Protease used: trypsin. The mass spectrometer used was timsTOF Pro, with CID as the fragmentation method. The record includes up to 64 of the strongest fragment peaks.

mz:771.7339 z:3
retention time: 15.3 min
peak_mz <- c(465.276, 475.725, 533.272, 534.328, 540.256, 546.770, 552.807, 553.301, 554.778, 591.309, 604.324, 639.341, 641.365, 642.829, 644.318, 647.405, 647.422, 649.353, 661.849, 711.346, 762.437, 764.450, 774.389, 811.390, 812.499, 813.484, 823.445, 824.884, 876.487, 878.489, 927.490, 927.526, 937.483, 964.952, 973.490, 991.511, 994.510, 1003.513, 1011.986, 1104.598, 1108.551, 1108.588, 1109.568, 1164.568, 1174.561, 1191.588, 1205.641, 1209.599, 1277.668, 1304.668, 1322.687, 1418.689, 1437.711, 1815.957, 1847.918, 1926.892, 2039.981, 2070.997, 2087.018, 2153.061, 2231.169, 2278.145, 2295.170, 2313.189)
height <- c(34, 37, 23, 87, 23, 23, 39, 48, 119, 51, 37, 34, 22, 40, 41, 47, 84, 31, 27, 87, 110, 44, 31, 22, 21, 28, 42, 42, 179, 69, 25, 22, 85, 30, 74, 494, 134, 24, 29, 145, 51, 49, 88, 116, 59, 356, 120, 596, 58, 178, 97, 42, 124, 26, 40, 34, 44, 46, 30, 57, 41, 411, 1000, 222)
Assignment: GGARGYVTKTITGTDLVDSVFR (possible)
Precursor neutral mass: 2312.180 Da
Peaks accounted for: y10 at 1108.551 | y10++ at 554.778 | y11 at 1209.599 | y12 at 1322.687 | y12++ at 661.849 | y16++ at 876.487 | b10 at 991.511 | b11 at 1104.598 | b11++ at 552.807 | b12 at 1205.641 | y11-H2O at 1191.588 | y12-H2O at 1304.668 | b7-NH3 at 644.318 | p at 2313.189